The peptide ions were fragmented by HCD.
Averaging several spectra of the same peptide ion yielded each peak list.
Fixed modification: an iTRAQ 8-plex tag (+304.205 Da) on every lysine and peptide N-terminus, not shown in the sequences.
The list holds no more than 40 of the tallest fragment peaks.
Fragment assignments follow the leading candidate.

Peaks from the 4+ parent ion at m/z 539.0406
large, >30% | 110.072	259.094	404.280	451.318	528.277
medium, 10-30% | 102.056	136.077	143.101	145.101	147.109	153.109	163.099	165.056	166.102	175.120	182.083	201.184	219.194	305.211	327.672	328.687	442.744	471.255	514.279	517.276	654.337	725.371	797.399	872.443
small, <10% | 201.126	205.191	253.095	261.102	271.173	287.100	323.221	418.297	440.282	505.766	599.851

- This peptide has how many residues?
  16 residues in total.

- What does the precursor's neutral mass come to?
  Using (m/z − 1.00728) × 4, the mass is 2152.133 Da.

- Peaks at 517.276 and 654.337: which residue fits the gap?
  The step is 137.061; histidine (H) has residue mass 137.059 and matches it.

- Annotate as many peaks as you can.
  110.07 -> Imm-H; 175.12 -> y1; 253.10 -> int HD; 271.17 -> b2(2+); 287.10 -> int DGN; 305.21 -> intact tag; 327.67 -> y5(2+); 328.69 -> b3(2+); 404.28 -> b1; 442.74 -> b5(2+); 471.26 -> b6(2+); 517.28 -> y4; 528.28 -> b7(2+); 654.34 -> y5; 725.37 -> y6; 872.44 -> y7

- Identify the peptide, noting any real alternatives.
  VHDLDGNLIFAHNLDR
Confidence in the match: confident, 99%